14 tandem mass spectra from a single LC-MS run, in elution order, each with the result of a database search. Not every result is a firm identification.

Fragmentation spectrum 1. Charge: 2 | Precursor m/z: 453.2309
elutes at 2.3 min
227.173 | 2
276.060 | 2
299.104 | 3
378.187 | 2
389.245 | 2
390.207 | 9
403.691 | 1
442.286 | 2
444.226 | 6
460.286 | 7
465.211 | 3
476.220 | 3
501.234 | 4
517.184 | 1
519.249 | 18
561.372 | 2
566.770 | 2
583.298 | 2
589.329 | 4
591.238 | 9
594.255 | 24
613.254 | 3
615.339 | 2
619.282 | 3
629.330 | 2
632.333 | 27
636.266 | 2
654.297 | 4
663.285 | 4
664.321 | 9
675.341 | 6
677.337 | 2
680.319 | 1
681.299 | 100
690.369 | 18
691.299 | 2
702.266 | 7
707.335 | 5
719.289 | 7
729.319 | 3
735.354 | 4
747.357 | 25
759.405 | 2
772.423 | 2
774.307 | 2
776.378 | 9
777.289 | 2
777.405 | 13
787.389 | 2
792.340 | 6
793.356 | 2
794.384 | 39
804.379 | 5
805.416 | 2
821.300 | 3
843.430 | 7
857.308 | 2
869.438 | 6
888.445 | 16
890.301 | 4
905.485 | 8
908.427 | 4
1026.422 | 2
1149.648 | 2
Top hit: QSTEALTR, 0.90
Peak labels: 389.25 = y3; 442.29 = y4-H2O; 444.23 = prec-H2O(2+); 460.29 = y4; 589.33 = y5; 690.37 = y6; 759.41 = y7-H2O; 777.41 = y7

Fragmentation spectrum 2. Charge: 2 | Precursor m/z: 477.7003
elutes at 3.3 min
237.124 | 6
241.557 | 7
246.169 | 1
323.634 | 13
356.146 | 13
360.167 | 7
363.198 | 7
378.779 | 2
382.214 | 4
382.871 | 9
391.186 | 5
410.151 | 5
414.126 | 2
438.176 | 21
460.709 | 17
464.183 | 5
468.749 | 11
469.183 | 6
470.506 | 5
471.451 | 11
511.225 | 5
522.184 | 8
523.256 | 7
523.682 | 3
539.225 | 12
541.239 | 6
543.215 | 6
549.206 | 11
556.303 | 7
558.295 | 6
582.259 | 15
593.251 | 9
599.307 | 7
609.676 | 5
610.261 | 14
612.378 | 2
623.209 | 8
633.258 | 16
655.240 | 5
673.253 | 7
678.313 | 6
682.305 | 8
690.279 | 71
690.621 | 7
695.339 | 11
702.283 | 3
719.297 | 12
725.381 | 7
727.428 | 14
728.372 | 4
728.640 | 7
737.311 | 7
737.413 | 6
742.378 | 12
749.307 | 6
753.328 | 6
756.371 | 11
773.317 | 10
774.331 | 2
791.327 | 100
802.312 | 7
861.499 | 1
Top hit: unknown

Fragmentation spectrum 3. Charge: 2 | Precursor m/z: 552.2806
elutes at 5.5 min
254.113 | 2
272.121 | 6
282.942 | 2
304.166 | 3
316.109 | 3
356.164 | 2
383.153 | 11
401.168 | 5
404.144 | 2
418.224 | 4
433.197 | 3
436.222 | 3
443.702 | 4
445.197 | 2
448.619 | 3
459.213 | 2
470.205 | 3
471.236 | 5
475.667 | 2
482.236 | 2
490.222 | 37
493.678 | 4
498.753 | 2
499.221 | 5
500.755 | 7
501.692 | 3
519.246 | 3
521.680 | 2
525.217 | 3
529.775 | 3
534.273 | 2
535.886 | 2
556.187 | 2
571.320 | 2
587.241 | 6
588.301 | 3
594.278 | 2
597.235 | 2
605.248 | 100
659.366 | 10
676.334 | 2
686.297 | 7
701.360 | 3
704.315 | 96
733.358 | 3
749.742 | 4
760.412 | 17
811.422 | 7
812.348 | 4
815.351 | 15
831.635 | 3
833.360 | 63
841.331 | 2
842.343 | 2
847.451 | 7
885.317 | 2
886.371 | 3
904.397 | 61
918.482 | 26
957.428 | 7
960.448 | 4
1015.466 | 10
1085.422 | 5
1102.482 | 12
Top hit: ANASTAVASPSK, 0.55 / something else, 0.45
Peak labels: 418.22 = y4; 445.20 = b5; 659.37 = y7; 760.41 = y8; 847.45 = y9; 918.48 = y10

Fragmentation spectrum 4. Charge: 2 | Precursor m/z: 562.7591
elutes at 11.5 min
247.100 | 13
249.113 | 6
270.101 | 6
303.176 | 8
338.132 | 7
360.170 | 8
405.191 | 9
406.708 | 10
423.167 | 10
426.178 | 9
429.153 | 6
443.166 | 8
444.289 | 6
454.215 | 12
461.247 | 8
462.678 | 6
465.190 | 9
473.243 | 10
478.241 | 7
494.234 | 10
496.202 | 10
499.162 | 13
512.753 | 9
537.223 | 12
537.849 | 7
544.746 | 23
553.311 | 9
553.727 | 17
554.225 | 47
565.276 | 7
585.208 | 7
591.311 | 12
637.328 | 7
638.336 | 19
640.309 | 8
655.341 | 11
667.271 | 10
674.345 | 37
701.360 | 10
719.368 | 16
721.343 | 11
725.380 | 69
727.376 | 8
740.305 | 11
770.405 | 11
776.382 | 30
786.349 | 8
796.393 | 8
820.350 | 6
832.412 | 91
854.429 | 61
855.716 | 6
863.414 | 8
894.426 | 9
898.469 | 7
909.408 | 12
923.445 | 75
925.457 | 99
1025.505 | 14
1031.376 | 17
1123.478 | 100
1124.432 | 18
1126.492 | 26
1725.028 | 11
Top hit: EYGTIEEQR, 0.35 / something else, 0.65
Peak labels: 303.18 = y2; 674.35 = y5; 832.41 = y7

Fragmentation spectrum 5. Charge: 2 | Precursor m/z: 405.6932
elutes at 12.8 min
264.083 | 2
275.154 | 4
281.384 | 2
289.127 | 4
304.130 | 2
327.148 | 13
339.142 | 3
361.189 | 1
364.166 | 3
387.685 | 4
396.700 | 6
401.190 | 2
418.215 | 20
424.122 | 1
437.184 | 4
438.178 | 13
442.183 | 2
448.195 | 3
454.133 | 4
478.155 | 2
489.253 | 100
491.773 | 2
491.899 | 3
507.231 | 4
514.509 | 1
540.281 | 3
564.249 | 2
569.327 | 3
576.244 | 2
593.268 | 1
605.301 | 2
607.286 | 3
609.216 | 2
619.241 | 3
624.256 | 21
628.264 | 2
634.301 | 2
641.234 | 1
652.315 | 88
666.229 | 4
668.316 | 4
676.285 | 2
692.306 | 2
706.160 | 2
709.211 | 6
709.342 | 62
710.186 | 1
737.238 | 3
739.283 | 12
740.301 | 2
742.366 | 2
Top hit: TGYAGWR, 0.85 / something else, 0.15
Peak labels: 304.13 = b3-H2O; 396.70 = prec-H2O(2+); 401.19 = y3-NH3; 418.22 = y3; 489.25 = y4; 652.32 = y5; 692.31 = y6-NH3; 709.34 = y6

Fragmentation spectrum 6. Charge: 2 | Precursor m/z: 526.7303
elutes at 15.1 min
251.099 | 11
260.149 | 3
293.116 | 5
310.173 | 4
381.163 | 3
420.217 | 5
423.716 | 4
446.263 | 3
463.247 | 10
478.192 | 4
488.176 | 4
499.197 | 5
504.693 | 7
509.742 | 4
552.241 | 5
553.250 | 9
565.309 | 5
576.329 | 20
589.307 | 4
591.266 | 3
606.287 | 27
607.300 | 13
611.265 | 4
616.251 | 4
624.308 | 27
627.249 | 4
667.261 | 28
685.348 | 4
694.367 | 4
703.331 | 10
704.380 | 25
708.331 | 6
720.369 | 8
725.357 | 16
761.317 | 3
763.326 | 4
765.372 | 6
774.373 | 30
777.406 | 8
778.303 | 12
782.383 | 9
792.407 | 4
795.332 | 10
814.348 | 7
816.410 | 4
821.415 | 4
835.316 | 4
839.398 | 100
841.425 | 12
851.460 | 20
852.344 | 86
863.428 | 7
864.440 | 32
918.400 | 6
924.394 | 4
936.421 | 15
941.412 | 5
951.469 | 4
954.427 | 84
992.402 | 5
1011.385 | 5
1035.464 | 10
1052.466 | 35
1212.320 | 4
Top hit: SLGQDDFDR, 0.95
Peak labels: 552.24 = y4; 616.25 = b6; 667.26 = y5; 763.33 = b7; 778.30 = y6-NH3; 795.33 = y6; 835.32 = y7-NH3; 852.34 = y7; 1052.47 = prec

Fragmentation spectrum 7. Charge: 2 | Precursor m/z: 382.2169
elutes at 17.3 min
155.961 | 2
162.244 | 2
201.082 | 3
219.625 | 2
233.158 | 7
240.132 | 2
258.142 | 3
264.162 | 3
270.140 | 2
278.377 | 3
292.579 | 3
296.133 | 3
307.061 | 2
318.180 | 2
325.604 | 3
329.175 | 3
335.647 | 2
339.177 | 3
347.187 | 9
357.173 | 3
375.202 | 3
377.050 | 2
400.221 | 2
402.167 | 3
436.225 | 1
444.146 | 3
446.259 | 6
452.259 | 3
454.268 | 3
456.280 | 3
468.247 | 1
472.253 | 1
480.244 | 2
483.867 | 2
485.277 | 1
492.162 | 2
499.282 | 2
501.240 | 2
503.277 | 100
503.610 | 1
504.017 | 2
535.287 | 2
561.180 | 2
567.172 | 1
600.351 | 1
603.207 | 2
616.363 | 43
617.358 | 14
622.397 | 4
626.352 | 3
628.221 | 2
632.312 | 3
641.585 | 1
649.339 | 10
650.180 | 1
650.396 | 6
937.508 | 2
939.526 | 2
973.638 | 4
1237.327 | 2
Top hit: FLGVAEK, 0.75 / something else, 0.25
Peak labels: 258.14 = y2-H2O; 318.18 = b3; 347.19 = y3; 357.17 = int. GVAE; 446.26 = y4; 503.28 = y5; 616.36 = y6

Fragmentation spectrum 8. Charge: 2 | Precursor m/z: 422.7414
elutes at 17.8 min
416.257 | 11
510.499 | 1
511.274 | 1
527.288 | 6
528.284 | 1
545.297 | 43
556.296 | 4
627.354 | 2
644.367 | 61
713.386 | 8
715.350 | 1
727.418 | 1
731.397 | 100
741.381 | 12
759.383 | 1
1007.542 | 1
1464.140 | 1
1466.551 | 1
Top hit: LSVEQLR, 0.90
Peak labels: 416.26 = y3; 527.29 = y4-H2O; 528.28 = y4-NH3; 545.30 = y4; 627.35 = y5-NH3; 644.37 = y5; 713.39 = y6-H2O; 731.40 = y6

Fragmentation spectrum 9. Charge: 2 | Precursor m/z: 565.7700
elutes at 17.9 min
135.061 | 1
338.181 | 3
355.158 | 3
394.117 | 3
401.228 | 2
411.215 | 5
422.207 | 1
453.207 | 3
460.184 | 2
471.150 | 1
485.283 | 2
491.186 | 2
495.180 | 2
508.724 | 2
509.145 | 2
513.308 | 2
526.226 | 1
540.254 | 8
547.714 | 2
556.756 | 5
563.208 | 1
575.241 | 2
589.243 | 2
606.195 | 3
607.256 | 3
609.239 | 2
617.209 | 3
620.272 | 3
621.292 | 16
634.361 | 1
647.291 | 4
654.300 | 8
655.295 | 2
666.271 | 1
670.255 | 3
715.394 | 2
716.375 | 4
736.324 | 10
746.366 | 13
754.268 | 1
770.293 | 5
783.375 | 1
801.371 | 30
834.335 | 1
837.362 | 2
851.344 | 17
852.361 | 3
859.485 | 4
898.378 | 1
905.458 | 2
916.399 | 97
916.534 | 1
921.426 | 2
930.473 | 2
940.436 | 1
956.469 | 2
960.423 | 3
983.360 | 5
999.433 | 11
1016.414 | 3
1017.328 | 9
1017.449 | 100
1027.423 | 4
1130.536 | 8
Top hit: ITDFNEYTK, 0.30 / something else, 0.70
Peak labels: 556.76 = prec-H2O(2+); 654.30 = y5; 783.38 = y6-H2O; 801.37 = y6; 898.38 = y7-H2O; 916.40 = y7; 999.43 = y8-H2O; 1017.45 = y8; 1130.54 = prec

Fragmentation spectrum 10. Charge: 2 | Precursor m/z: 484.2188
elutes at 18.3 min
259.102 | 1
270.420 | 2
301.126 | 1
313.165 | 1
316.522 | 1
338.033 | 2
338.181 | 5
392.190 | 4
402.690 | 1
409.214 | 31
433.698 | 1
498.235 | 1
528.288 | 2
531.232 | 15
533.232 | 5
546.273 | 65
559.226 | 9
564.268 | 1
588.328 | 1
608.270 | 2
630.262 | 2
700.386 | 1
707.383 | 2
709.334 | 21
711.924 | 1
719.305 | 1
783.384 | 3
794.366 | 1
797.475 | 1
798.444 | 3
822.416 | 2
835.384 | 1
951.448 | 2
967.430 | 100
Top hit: (-17.03)-QFYHAYR, 0.80 / something else, 0.20
Peak labels: 259.10 = b2; 301.13 = int. YH; 338.18 = y2; 392.19 = y3-NH3; 409.21 = y3; 531.23 = a4; 546.27 = y4; 559.23 = b4; 630.26 = b5; 709.33 = y5; 967.43 = prec

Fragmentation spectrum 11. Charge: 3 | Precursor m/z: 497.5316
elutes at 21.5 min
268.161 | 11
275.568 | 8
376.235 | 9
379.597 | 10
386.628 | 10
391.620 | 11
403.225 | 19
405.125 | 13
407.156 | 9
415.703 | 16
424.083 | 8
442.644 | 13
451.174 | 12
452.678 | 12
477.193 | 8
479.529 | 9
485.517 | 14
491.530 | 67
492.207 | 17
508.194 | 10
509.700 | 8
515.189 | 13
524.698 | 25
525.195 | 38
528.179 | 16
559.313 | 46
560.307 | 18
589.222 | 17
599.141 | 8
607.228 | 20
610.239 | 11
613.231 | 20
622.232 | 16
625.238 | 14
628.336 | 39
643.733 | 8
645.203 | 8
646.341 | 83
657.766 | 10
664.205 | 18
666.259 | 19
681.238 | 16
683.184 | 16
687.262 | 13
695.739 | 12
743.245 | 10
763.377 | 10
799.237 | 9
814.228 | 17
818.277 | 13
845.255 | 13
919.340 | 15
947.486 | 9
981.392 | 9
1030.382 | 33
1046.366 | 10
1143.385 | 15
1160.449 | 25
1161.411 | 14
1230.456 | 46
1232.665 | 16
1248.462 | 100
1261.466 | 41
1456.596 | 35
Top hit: unidentified

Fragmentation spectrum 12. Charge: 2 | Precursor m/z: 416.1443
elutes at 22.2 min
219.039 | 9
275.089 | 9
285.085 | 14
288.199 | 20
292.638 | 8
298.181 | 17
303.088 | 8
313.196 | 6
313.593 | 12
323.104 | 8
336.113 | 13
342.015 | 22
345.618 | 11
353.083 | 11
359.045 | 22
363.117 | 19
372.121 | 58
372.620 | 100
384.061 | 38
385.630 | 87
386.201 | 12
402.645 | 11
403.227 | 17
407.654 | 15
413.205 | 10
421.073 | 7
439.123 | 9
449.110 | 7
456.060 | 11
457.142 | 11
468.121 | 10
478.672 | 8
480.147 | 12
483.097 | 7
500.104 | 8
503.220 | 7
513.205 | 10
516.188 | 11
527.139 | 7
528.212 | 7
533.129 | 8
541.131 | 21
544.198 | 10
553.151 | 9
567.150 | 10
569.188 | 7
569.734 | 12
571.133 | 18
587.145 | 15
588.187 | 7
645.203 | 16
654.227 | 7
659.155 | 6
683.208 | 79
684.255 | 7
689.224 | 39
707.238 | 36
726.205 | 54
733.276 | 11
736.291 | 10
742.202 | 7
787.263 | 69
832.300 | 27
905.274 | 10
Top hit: unidentified

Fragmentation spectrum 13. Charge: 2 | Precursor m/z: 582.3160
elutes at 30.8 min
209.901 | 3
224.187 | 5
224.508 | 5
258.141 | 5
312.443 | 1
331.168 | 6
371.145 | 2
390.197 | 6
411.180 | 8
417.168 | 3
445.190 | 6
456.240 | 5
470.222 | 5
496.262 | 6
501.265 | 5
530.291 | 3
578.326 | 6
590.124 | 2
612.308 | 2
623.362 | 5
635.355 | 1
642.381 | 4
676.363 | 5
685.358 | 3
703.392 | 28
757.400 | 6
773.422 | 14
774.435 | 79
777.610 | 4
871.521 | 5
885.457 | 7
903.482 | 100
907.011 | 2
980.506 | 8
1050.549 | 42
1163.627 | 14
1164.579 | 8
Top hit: IFEALDSLQK, 0.85 / something else, 0.15
Peak labels: 258.14 = y2-NH3; 390.20 = b3; 703.39 = y6; 757.40 = y7-NH3; 774.44 = y7; 885.46 = y8-H2O; 903.48 = y8; 1050.55 = y9; 1163.63 = prec

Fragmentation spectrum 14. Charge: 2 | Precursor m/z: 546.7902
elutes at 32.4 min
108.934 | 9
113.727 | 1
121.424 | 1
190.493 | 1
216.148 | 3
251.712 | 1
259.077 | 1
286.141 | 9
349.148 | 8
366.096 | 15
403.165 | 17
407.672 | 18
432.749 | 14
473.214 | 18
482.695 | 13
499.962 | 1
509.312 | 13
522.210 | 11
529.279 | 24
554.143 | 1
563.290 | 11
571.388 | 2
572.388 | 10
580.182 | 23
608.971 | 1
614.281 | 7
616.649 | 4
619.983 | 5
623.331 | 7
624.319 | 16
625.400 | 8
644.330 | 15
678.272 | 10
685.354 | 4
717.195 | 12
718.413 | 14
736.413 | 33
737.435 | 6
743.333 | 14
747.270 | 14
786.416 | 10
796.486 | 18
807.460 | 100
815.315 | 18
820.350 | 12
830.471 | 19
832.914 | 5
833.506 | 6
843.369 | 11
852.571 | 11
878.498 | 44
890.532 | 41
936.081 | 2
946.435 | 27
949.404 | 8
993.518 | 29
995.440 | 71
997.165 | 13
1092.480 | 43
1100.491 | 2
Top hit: VDAALDTIFK, 0.60 / something else, 0.40
Peak labels: 286.14 = b3; 623.33 = y5; 718.41 = y6-H2O; 736.41 = y6; 807.46 = y7; 878.50 = y8; 993.52 = y9

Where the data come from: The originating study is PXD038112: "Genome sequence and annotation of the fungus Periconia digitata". Material from Periconia digitata was analysed. Recorded for this sample: strain: Y3 (CNCM I-4278); material: mycelium. The proteins were cleaved with trypsin. Which instrument? timsTOF Pro.